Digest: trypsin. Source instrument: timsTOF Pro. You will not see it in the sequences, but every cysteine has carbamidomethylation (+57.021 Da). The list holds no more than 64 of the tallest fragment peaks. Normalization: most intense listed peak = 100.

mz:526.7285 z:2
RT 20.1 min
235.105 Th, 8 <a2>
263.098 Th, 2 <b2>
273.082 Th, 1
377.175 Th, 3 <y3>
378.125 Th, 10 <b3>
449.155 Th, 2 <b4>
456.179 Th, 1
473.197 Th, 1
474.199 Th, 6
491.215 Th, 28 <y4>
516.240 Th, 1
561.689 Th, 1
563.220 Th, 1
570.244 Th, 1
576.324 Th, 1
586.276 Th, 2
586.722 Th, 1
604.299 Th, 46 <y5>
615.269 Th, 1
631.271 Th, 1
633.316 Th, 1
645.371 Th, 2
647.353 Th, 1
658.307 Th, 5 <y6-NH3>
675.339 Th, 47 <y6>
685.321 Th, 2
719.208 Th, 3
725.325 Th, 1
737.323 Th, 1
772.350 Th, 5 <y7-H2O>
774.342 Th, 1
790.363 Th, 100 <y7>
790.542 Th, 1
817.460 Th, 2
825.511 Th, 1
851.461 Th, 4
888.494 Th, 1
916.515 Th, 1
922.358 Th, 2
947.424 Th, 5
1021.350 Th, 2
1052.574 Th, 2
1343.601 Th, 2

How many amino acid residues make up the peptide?
9 residues long.

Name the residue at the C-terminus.
Arginine [R].

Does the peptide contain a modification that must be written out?
No reportable modification.

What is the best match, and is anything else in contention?
1) DFDALNSDR - very strong, 99%

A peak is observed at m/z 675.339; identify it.
What appears at m/z 675.339 is y6, namely the last 6 residues (ALNSDR), charge 1+.

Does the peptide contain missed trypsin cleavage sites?
No missed sites.

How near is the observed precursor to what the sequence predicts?
Theoretical m/z = 526.7358, thus error = -13.9 ppm.